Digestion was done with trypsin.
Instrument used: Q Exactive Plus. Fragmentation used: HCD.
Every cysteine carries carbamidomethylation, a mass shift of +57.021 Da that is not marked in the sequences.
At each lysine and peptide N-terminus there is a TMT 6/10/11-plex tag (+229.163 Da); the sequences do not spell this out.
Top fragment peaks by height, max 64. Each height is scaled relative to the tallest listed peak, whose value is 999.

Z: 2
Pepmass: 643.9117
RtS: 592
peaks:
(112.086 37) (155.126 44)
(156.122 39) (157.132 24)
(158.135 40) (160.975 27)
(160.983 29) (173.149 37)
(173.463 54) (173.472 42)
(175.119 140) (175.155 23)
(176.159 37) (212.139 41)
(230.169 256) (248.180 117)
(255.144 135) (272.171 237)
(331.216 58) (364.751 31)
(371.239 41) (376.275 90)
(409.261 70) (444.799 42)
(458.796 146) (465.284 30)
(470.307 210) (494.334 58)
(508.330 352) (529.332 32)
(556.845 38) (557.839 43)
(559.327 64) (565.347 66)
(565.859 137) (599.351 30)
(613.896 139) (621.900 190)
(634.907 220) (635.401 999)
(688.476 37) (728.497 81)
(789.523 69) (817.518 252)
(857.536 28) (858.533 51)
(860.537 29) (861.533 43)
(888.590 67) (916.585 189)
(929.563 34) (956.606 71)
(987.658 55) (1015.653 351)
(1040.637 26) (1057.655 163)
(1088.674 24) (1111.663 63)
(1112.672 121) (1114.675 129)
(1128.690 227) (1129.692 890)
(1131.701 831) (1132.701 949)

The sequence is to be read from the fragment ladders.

Converting the precursor at m/z 643.9117 (2+) to neutral mass gives 1285.809 Da.

The y ladder begins at 19.018 (water plus a proton) and is read from the C-terminus:
y1 175.119: +156.101 = R
y2 272.171: +97.052 = P
y3 371.239: +99.068 = V
y4 470.307: +99.068 = V
y5 599.351: +129.044 = E
y6 956.606: +357.255 = K(+229.16)
From the last y ion up to MH+: 330.21 = T with the terminal +229.16

b-ion series, N-terminus onward, starting at 1.007 (a proton):
b1 331.216: +330.209 = T with the terminal +229.16
b2 688.476: +357.260 = K(+229.16)
b3 817.518: +129.042 = E
b4 916.585: +99.067 = V
b5 1015.653: +99.068 = V
The whole peptide (MH+ - H2O) lies 253.15 above the last b ion, matching a gap consistent with P + R

Match: TKEVVPR, calculated mass 1285.812 Da.

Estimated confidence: confident
Labelled peaks: 112.09 (imm. R-NH3), 175.12 (y1), 230.17 (intact tag), 255.14 (y2-NH3), 272.17 (y2), 331.22 (b1), 371.24 (y3), 458.80 (b4 2+), 470.31 (y4), 508.33 (b5 2+), 599.35 (y5), 634.91 (prec-H2O 2+), 635.40 (prec-NH3 2+), 688.48 (b2), 789.52 (a3), 817.52 (b3), 888.59 (a4), 916.59 (b4), 956.61 (y6), 987.66 (a5), 1015.65 (b5)